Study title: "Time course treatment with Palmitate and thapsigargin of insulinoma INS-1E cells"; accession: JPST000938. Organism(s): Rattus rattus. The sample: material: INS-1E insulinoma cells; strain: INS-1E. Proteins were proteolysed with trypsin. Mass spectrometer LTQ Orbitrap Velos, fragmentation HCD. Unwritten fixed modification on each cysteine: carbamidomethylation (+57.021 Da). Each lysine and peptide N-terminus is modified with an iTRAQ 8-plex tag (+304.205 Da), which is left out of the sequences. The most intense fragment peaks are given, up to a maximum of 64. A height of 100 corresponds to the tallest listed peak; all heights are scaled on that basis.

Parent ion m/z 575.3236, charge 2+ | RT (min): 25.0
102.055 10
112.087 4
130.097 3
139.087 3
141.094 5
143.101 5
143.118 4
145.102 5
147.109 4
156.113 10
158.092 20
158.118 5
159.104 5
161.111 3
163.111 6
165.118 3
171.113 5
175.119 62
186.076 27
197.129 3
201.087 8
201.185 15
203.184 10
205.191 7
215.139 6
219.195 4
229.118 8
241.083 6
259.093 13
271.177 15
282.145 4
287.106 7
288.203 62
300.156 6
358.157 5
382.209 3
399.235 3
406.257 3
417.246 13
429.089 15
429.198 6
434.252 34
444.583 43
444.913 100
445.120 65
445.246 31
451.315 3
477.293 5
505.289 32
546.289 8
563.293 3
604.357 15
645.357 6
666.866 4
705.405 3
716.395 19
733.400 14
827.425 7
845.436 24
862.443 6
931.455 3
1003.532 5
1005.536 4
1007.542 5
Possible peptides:
  EAVEEIR | 99%
Mods: only the fixed ones
Formula: C42[13C]7H84N13[15N]O17
Theoretical neutral mass: 1148.6344 Da
Matched intensity: 42%
Cleavages seen: 6 of 6
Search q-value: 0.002
Order not shown by the fragments: none
Annotation:
  102.055 Imm-E
  112.087 Imm-R-NH3
  158.092 y1-NH3
  175.119 y1
  271.177 y2-NH3
  282.145 int. AVE-H2O
  288.203 y2
  300.156 int. AVE
  358.157 int. VEE
  399.235 y3-H2O
  406.257 a1
  417.246 y3
  429.198 int. AVEE
  434.252 b1
  477.293 a2
  505.289 b2
  546.289 y4
  604.357 b3
  645.357 y5
  705.405 a4
  716.395 y6
  733.400 b4
  862.443 b5